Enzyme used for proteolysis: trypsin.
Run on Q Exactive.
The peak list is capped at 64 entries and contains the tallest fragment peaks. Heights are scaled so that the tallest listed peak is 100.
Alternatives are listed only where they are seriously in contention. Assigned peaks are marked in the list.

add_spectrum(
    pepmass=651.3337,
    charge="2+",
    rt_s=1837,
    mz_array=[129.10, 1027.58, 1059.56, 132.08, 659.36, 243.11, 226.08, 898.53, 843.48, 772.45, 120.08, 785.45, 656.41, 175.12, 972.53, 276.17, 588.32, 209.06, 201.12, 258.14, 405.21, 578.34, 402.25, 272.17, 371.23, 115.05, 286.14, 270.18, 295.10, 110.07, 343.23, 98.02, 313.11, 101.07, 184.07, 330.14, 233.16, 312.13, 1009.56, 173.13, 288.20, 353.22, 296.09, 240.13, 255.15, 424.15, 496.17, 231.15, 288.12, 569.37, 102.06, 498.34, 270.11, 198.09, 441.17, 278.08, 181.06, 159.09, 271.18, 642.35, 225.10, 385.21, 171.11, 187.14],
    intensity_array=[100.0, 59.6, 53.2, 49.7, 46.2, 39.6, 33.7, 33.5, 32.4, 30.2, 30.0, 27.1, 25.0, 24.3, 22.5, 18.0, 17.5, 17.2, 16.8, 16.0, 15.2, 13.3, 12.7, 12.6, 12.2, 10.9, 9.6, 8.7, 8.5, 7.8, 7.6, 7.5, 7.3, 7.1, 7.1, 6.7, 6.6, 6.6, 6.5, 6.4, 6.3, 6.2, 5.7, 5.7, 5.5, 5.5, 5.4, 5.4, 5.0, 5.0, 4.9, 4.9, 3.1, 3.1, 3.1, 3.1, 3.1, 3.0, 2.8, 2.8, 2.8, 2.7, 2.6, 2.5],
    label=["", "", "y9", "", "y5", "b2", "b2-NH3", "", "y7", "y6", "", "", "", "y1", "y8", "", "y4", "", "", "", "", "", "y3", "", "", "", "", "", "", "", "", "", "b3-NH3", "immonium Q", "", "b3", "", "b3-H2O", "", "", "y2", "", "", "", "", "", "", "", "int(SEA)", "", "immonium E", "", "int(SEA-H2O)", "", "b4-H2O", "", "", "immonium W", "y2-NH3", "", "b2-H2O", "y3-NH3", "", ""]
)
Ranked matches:
1) NQSEAIAWNLR, probability 0.99
Elemental formula: C56H88N18O18; Mass error: +0.3 ppm; Backbone bonds with an ion: 9 of 10
Another precursor seems to contribute: FKELESALLPR, 2+, precursor 651.87. Ions: 272.17 (y2); 276.17 (b2); 405.21 (b3); 498.34 (y4); 569.37 (y5); 656.41 (y6); 785.45 (y7); 898.53 (y8); 1027.58 (y9)